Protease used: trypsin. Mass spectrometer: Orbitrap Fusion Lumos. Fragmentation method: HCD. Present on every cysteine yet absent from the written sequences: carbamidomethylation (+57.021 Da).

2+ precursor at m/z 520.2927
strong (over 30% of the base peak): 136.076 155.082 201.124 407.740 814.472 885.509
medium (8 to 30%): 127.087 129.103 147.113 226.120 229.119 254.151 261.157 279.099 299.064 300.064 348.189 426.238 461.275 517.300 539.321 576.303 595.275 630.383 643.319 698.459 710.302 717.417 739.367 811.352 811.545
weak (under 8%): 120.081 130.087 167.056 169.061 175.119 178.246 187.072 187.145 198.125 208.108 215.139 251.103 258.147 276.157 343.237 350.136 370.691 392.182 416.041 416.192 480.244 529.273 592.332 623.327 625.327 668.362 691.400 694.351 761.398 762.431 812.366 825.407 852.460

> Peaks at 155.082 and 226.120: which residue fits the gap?
The spacing comes out at 71.038. That corresponds to alanine (A), residue mass 71.037.

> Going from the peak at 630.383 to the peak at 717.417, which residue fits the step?
Between the peaks lies a gap of 87.034, matching serine (S), for which the residue mass is 87.032.

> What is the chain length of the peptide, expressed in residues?
Its length is 10 residues.

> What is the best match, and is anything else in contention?
GPAPSLQLEK (confident)

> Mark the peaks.
147.113: y1; 276.157: y2; 517.300: y4; 630.383: y5; 717.417: y6; 814.472: y7; 407.740: y7++; 885.509: y8; 155.082: b2; 226.120: b3; 129.103: y1-H2O; 130.087: y1-NH3; 258.147: y2-H2O; 208.108: b3-H2O; 127.087: a2; 198.125: a3; 426.238: int PSLQ; 539.321: int PSLQL; 668.362: int PSLQLE
Apparently also in the isolation window: EGIYDISNK (2+), giving 187.072: b2; 261.157: y2; 348.189: y3; 461.275: y4; 576.303: y5; 739.367: y6